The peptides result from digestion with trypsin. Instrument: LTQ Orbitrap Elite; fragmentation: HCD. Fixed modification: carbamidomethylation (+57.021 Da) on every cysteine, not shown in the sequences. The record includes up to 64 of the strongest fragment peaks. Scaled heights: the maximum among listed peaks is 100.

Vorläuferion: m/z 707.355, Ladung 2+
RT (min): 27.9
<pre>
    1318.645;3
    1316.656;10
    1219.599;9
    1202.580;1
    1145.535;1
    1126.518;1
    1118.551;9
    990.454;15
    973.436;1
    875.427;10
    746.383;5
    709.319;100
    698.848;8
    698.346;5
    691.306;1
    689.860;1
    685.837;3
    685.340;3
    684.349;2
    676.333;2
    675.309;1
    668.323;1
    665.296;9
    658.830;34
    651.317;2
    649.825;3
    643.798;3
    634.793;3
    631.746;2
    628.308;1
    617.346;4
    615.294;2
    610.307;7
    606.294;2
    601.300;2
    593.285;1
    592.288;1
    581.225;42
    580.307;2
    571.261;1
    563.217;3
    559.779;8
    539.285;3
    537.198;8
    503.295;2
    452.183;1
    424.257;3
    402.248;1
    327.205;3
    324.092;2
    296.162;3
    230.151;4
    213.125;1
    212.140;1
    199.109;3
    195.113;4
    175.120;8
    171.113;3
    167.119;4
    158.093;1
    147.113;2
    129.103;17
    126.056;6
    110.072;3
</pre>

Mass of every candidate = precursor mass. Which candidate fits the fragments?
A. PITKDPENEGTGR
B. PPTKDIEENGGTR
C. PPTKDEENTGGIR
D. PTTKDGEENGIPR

Option: C; peptide: PPTKDEENTGGIR. Looking at matched b and y ions, we get 3 for A, 13 for B, 18 for C and 4 for D.

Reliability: 99%
Assigned peaks: [(658.830, "y12++"), (990.454, "y9"), (875.427, "y8"), (1316.656, "y12"), (1219.599, "y11"), (1118.551, "y10"), (559.779, "y10++"), (698.848, "p-NH3++"), (175.120, "y1"), (610.307, "y11++"), (698.346, "p-H2O++"), (746.383, "y7"), (617.346, "y6"), (195.113, "b2"), (167.119, "a2"), (539.285, "b5"), (296.162, "b3"), (649.825, "y12-H2O++"), (327.205, "internal-PTK"), (424.257, "b4"), (503.295, "y5"), (601.300, "y11-H2O++"), (1202.580, "y11-NH3"), (973.436, "y9-NH3"), (668.323, "b6"), (402.248, "y4"), (158.093, "y1-NH3")]